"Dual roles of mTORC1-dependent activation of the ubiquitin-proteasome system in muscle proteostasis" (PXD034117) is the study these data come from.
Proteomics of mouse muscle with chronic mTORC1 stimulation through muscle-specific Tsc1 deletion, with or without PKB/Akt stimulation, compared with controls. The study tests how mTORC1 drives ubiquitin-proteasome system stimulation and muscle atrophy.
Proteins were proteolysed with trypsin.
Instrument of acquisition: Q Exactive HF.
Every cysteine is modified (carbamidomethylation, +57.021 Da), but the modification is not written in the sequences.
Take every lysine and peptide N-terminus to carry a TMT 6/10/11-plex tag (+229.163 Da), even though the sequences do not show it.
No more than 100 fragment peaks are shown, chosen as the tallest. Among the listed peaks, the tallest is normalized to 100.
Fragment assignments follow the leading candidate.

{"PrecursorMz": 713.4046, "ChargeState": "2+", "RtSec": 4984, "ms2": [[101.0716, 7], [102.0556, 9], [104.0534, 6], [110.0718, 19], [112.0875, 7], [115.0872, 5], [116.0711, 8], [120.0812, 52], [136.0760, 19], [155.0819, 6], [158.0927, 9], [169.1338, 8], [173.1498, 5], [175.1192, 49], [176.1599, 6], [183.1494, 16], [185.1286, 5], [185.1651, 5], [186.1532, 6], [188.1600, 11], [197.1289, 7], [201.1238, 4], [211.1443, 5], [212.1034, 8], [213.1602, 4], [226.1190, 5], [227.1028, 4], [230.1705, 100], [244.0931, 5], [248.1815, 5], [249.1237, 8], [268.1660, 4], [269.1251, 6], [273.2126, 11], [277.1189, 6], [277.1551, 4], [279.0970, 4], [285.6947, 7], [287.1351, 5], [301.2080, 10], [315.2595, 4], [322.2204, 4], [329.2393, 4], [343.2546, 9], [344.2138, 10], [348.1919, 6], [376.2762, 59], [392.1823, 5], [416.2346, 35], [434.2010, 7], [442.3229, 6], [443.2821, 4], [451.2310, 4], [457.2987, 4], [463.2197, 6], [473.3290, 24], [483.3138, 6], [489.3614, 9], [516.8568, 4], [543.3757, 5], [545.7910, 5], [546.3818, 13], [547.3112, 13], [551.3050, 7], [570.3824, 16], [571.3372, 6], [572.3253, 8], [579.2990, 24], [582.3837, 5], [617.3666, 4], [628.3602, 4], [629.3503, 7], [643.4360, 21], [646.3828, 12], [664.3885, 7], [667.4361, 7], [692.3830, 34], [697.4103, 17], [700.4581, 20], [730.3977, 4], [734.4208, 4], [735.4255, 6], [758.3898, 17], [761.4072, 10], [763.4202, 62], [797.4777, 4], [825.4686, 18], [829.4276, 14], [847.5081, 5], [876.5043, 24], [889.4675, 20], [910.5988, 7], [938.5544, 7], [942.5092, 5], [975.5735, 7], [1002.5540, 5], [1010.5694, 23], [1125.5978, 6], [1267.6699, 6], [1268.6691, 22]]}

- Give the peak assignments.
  {"y(1)": 175.1192, "y(3)": 451.2310, "y(6)": 734.4208, "y(7)": 847.5081, "y(8)": 1010.5694, "y(9)": 1125.5978, "b(1)": 301.2080, "b(2)": 416.2346, "b(3)": 579.2990, "b(4)": 692.3830, "b(5)": 763.4202, "b(6)": 876.5043, "b(7)": 975.5735, "y(1)-NH3": 158.0927, "y(2)-NH3": 287.1351, "y(3)-NH3": 434.2010, "a(1)": 273.2126, "a(3)": 551.3050, "a(4)": 664.3885, "a(5)": 735.4255, "internal YLA": 348.1919, "internal DYL": 392.1823, "internal DYLA": 463.2197, "immonium E": 102.0556, "immonium R-NH3": 112.0875, "immonium F": 120.0812, "immonium Y": 136.0760, "whole tag": 230.1705}

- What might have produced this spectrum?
  ADYLALVFER (prob. 99%)
Another precursor seems to contribute: M[+15.9949]GLVDQLVEPLGPGIK/3 at m/z 714.09, with y(1) 376.2762, y(2) 489.3614, y(3) 546.3818, b(3) 547.3112, y(4) 643.4360, b(4) 646.3828, y(5) 700.4581, b(5) 761.4072, b(6) 889.4675, y(7) 910.5988, b(7) 1002.5540